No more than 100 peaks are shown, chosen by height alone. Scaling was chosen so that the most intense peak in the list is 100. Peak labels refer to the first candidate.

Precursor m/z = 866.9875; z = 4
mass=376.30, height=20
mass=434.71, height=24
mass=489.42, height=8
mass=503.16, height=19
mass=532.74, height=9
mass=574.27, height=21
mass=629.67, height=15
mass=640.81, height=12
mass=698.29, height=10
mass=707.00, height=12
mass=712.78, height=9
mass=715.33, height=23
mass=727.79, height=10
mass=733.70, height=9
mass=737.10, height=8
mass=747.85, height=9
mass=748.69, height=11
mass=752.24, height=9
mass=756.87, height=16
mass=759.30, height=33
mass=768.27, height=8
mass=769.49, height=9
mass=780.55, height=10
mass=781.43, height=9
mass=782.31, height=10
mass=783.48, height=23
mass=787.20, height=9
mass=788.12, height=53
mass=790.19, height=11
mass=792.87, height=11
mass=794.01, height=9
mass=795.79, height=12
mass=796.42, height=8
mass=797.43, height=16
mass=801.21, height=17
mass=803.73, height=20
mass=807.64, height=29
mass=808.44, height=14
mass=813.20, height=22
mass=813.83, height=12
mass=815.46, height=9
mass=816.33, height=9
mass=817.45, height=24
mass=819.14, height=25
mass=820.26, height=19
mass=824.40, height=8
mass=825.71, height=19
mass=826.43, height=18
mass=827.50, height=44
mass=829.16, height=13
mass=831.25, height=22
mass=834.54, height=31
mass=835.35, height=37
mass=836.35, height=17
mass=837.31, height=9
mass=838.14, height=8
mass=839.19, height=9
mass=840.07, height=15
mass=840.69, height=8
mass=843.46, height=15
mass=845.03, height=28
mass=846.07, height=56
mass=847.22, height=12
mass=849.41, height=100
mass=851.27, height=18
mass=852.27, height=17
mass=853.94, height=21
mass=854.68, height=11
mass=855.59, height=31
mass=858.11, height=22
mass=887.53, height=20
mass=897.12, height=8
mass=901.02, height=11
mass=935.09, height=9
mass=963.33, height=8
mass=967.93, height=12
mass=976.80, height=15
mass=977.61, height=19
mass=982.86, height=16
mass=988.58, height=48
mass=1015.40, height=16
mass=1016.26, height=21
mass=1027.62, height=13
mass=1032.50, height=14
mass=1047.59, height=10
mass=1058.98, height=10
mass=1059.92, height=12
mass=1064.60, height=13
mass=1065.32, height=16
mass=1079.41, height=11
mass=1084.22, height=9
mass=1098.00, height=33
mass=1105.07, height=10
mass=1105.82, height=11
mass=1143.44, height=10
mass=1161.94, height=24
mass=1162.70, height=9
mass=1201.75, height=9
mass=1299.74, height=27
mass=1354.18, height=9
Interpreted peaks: 503.16 = y4 | 574.27 = y5 | 759.30 = y7 | 887.53 = y8 | 1015.40 = y9 | 1143.44 = y10 | 1027.62 = y18^2 | 1084.22 = y19^2 | 1064.60 = b8 | 1105.07 = b18^2 | 1161.94 = b19^2
Candidate: [TMT6plex]-LIAGNK[Acetyl]PVSFLTAQQLQQLQQQGQATQVR
Estimated probability: 99%
PTMs: a TMT 6/10/11-plex tag on the N-terminus and acetylation on K6
Molecular formula: C149[13C]4H255N44[15N]O46
Precursor mass error: +3.1 ppm
Share of listed intensity explained: 11%

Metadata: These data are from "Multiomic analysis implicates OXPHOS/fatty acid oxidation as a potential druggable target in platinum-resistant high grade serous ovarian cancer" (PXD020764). Origin (species): Homo sapiens. The sample: material: cells; health: high grade serous ovarian cancer; extract: acetyl-lysine peptide enrichment (acetylome); multiplexed conditions: cell line pairs (platinum-sensitive and resistant), carboplatin 8 h, 24 h or vehicle, plus bridge channel. The peptides come from proteins digested with trypsin. Precursors were fragmented using CID; instrument: Orbitrap Fusion. Fragments were measured at unit resolution, so match them within 0.5 m/z.